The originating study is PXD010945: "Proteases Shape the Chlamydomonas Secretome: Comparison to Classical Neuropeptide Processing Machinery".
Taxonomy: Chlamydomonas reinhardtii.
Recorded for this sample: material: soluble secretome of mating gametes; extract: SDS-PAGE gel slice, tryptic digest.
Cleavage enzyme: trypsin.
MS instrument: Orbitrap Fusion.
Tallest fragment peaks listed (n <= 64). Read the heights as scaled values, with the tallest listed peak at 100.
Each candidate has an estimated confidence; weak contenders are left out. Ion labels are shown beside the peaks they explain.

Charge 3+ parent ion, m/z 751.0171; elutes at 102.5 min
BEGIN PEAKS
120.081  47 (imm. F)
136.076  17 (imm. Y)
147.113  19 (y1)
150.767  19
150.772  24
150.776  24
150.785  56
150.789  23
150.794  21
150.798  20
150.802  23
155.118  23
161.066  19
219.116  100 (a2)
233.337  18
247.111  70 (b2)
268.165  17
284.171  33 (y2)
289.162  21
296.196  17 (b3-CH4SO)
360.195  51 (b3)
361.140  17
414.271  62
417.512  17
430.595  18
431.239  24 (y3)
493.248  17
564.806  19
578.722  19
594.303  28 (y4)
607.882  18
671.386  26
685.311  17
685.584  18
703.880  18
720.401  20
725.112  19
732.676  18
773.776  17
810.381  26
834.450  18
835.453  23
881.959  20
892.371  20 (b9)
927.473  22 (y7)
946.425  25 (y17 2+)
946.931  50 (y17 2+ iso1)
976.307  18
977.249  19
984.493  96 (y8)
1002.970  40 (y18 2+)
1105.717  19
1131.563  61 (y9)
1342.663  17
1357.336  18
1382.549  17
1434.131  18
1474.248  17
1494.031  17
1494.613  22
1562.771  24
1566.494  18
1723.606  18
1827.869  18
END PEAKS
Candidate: M(ox)VLSGEGSDEVFGGYLYFHK 0.99
Chemical formula: C103H147N23O32S | Calculated mass: 2250.0303 Da | Error: -0.4 ppm | Matched intensity: 42% | Backbone bonds with an ion: 10 of 19 | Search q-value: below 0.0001 | Source protein: Asparagine synthetase [glutamine-hydrolyzing] (CHLRE_01g004300v5, A8JG07) | Position in protein: 345-364 | Protein's organism: Chlamydomonas reinhardtii | Observed mass: 2250.029 Da